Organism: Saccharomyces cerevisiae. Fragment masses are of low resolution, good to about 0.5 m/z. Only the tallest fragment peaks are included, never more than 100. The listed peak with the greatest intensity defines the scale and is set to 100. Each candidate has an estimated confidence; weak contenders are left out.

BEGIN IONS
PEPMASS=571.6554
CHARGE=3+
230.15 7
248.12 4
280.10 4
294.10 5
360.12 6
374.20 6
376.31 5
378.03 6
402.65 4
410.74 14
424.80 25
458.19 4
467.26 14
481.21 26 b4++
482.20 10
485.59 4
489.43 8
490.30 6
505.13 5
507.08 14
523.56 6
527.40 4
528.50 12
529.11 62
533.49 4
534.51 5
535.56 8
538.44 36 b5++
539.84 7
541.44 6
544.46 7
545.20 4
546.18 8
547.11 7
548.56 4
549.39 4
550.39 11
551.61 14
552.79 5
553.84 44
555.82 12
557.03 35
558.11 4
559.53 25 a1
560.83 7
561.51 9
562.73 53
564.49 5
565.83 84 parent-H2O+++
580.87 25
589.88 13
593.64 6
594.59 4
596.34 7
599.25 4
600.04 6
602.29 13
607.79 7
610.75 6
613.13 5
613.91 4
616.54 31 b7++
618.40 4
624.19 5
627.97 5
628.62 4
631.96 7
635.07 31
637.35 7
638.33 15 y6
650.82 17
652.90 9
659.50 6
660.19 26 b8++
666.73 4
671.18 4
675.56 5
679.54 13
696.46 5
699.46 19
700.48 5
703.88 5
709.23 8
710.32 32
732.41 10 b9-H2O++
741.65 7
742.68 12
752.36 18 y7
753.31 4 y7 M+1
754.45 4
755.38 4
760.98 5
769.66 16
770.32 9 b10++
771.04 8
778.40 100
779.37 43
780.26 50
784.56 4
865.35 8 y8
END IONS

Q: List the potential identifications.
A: (+229.16)-K(+229.16)C(+57.02)TINGVSYGR
Chance of being right: 99%
Alternatives: none

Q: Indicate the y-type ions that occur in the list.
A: y6, y7 and y8.

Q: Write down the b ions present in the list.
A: b4, b5, b7, b8 and b10.